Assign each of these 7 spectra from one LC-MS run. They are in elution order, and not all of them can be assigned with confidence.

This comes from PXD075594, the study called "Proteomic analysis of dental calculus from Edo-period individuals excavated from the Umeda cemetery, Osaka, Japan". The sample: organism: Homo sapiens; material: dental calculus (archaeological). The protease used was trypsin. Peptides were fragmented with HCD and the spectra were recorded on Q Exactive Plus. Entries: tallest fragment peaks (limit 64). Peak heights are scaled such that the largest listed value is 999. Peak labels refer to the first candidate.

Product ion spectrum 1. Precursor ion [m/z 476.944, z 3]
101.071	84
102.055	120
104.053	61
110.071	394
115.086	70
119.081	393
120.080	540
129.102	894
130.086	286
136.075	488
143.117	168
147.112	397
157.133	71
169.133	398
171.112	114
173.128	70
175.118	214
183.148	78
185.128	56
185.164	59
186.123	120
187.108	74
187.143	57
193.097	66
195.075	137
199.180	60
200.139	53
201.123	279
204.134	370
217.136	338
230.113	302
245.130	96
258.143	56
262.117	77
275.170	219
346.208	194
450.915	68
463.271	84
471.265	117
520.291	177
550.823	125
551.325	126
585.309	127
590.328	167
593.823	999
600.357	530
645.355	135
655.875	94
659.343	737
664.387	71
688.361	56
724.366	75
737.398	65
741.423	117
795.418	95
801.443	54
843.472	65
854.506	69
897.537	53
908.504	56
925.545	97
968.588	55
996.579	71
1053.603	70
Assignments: 147.112 y_1; 275.170 y_2; 346.208 y_3; 590.328 y_5; 737.398 y_6; 129.102 y_1-H2O; 130.086 y_1-NH3; 258.143 y_2-NH3; 101.071 immonium Q; 110.071 immonium H; 120.080 immonium F
Top hit: KVAVVGHFPFAQK as its M+1 isotope [85%]

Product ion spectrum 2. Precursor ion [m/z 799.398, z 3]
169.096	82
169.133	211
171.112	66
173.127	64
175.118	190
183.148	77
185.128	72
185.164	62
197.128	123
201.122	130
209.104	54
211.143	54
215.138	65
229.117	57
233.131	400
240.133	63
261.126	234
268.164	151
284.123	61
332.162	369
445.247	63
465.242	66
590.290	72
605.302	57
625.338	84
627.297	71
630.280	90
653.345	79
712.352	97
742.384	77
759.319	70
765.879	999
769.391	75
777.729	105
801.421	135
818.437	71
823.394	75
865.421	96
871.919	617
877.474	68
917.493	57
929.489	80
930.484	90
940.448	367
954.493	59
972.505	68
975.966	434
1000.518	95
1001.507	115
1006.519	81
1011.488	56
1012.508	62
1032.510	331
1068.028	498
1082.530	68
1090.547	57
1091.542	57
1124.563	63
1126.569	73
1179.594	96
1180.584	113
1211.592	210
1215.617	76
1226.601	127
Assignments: 175.118 y_1; 630.280 y_4; 1211.592 y_9; 765.879 y_11²⁺; 823.394 y_12²⁺; 871.919 y_13²⁺; 940.448 y_14²⁺; 975.966 y_15²⁺; 1032.510 y_16²⁺; 1068.028 y_17²⁺; 712.352 y_17³⁺; 1124.563 y_18²⁺; 261.126 b_2; 332.162 b_3; 445.247 b_4; 653.345 b_6; 865.421 b_8; 197.128 b_2-CH4SO; 268.164 b_3-CH4SO; 801.421 b_8-CH4SO; 233.131 a_2; 777.729 precursor-CH4SO³⁺; 183.148 int(PL-CO); 185.128 int(IA); 209.104 int(AH); 211.143 int(PL); 742.384 int(PDYRPL)
Top hit: M(+15.99)IALAHPDYRPLLEEYYER as its M+1 isotope [99%]

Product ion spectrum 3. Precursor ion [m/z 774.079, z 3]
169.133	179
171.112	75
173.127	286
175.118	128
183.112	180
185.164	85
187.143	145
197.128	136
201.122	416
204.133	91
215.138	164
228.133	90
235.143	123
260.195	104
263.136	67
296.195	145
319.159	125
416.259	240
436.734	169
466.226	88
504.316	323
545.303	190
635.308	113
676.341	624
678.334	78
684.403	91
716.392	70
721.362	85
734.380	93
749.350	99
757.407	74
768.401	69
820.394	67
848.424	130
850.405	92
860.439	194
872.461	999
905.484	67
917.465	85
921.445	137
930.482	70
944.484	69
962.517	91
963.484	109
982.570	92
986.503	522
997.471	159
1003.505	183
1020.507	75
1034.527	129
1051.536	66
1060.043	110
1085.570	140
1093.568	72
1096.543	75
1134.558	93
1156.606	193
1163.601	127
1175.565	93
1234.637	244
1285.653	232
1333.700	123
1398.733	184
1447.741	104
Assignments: 175.118 y_1; 416.259 y_4; 545.303 y_5; 676.341 y_6; 872.461 y_8; 436.734 y_8²⁺; 986.503 y_9; 1085.570 y_10; 1156.606 y_11; 1285.653 y_12; 1398.733 y_13; 768.401 y_14²⁺; 860.439 y_16²⁺; 917.465 y_17²⁺; 1003.505 y_19²⁺; 1060.043 y_20²⁺; 201.122 b_2; 1163.601 b_11; 1234.637 b_12; 1333.700 b_13; 1447.741 b_14; 1051.536 y_20-NH3²⁺; 183.112 b_2-H2O; 296.195 b_3-H2O; 173.127 a_2; 169.133 int(PV-CO); 171.112 int(AV); 187.143 int(TL-CO); 197.128 int(PV); 215.138 int(TL); 635.308 int(PSHLEA)
Top hit: VTLTANPSHLEAVNPVMEGIAR as its M+1 isotope [99%]

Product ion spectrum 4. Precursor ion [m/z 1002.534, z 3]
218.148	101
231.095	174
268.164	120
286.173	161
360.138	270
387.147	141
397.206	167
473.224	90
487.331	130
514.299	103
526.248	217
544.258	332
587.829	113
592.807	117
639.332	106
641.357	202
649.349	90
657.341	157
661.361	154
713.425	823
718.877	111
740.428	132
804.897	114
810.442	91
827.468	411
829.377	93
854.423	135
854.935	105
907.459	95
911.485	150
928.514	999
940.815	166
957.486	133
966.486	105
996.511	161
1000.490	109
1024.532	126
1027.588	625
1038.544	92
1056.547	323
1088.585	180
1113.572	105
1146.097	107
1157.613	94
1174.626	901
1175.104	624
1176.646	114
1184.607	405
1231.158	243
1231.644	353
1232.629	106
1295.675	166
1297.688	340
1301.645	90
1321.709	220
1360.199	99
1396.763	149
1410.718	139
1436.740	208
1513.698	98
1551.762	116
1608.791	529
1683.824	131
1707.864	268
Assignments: 218.148 y_2; 487.331 y_4; 713.425 y_6; 827.468 y_7; 928.514 y_8; 1027.588 y_9; 514.299 y_9²⁺; 587.829 y_10²⁺; 1321.709 y_11; 661.361 y_11²⁺; 1436.740 y_12; 718.877 y_12²⁺; 1551.762 y_13; 1608.791 y_14; 804.897 y_14²⁺; 1707.864 y_15; 854.423 y_15²⁺; 1024.532 y_18²⁺; 1088.585 y_19²⁺; 1146.097 y_20²⁺; 1174.626 y_21²⁺; 1231.158 y_22²⁺; 1295.675 y_23²⁺; 1360.199 y_24²⁺; 1410.718 y_25²⁺; 940.815 y_25³⁺; 286.173 b_3; 544.258 b_5; 657.341 b_6; 829.377 b_8; 957.486 b_9; 1056.547 b_10; 1184.607 b_11; 592.807 b_11²⁺; 1297.688 b_12; 649.349 b_12²⁺; 1396.763 b_13; 1683.824 b_16; 810.442 y_7-NH3; 911.485 y_8-NH3; 1157.613 y_10-NH3; 966.486 y_17-NH3²⁺; 268.164 b_3-H2O; 397.206 b_4-H2O; 526.248 b_5-H2O; 639.332 b_6-H2O; 1038.544 b_10-H2O; 996.511 precursor-NH3³⁺; 231.095 int(TE); 360.138 int(TEE); 387.147 int(VGDD); 473.224 int(LTEE)
Top hit: ALTEEIGDKVQIVGDDFFVTNPERLAK as its M+1 isotope [90%]

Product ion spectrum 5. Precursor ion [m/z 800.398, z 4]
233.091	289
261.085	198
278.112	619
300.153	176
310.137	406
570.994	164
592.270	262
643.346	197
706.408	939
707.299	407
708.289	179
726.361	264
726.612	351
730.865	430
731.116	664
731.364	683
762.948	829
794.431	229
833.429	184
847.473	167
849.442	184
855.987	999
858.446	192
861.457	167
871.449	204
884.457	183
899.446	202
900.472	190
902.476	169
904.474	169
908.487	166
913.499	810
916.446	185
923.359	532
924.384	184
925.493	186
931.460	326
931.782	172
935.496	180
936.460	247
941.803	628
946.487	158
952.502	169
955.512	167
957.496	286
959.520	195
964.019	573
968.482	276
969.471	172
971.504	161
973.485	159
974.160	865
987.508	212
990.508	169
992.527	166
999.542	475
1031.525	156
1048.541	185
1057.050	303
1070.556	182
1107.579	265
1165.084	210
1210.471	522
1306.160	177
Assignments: 706.408 y_13²⁺; 762.948 y_14²⁺; 855.987 y_15²⁺; 570.994 y_15³⁺; 913.499 y_16²⁺; 964.019 y_17²⁺; 999.542 y_18²⁺; 1057.050 y_19²⁺; 1107.579 y_20²⁺; 1165.084 y_21²⁺; 1306.160 y_25²⁺; 941.803 y_27³⁺; 974.160 y_28³⁺; 730.865 y_28⁴⁺; 278.112 b_2; 847.473 y_15-NH3²⁺; 955.512 y_17-NH3²⁺; 1048.541 y_19-NH3²⁺; 261.085 b_2-NH3; 310.137 int(PPN(+0.98)); 731.116 y_28⁴⁺+i; 731.364 y_28⁴⁺+2i
Top hit: YNPPN(+0.98)GGPADTDATDWIAERANNLLRGGLK as its M+1 isotope [70%] / YNPPNGGPADTDATDWIAERANNLLRGGLK as its M+2 isotope [15%]

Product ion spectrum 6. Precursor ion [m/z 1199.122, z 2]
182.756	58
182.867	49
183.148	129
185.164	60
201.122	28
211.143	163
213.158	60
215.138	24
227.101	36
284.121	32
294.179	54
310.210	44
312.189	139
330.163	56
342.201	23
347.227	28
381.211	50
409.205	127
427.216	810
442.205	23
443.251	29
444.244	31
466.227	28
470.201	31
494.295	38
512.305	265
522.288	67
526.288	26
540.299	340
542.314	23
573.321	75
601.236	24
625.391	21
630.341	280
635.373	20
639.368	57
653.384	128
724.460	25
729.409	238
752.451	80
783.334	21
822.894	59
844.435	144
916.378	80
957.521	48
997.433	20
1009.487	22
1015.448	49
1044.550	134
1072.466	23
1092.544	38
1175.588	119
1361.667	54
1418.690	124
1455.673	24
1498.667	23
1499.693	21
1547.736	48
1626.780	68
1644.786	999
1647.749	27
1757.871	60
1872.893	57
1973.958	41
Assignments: 347.227 y_3; 573.321 y_5; 630.341 y_6; 729.409 y_7; 844.435 y_8; 957.521 y_9; 1044.550 y_10; 1175.588 y_11; 1361.667 y_12; 1418.690 y_13; 1547.736 y_14; 1644.786 y_15; 822.894 y_15²⁺; 1757.871 y_16; 1872.893 y_17; 1973.958 y_18; 1092.544 y_20²⁺; 213.158 b_2; 310.210 b_3; 639.368 b_6; 752.451 b_7; 1626.780 y_15-H2O; 185.164 a_2; 724.460 a_7; 183.148 int(PL-CO); 201.122 int(SL); 211.143 int(PL); 215.138 int(LT); 227.101 int(PE); 284.121 int(PEG); 294.179 int(PLT-H2O); 312.189 int(PLT); 330.163 int(LTD); 427.216 int(PLTD); 443.251 int(LTDI); 470.201 int(PEGW); 540.299 int(PLTDI); 601.236 int(PEGWM)
Top hit: IVPLTDIPEGWMSLDVGPETVK as its M+1 isotope [99%]

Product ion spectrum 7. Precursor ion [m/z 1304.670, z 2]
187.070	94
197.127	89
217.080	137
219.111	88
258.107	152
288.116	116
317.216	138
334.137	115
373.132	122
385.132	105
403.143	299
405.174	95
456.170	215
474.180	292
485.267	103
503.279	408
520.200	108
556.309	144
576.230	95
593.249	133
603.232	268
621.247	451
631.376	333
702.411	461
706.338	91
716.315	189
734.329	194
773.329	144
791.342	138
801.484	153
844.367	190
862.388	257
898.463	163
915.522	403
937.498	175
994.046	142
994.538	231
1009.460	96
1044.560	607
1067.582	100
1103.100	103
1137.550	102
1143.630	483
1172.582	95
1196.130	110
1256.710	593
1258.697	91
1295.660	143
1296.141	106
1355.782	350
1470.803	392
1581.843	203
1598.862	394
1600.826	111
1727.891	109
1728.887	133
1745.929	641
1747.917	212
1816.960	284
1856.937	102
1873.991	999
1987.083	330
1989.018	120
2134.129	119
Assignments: 317.216 y_3; 503.279 y_5; 631.376 y_6; 702.411 y_7; 801.484 y_8; 915.522 y_9; 1044.560 y_10; 1143.630 y_11; 1256.710 y_12; 1355.782 y_13; 1470.803 y_14; 1598.862 y_15; 1745.929 y_16; 1816.960 y_17; 1873.991 y_18; 937.498 y_18²⁺; 1987.083 y_19; 994.046 y_19²⁺; 2134.129 y_20; 1067.582 y_20²⁺; 1103.100 y_21²⁺; 1196.130 y_23²⁺; 217.080 b_2; 288.116 b_3; 403.143 b_4; 474.180 b_5; 621.247 b_6; 734.329 b_7; 791.342 b_8; 862.388 b_9; 1009.460 b_10; 485.267 y_5-H2O; 1581.843 y_15-NH3; 1728.887 y_16-NH3; 385.132 b_4-H2O; 456.170 b_5-H2O; 603.232 b_6-H2O; 716.315 b_7-H2O; 844.367 b_9-H2O; 1137.550 b_22-NH3²⁺; 1172.582 b_23-H2O²⁺; 593.249 a_6; 706.338 a_7; 1295.660 precursor-NH3²⁺; 187.070 int(DA); 219.111 int(AF); 258.107 int(ADA); 334.137 int(DAF); 373.132 int(DADA); 405.174 int(ADAF)
Top hit: TDADAFLGAFQDVLVENVAKGEAVK as its M+1 isotope [99%]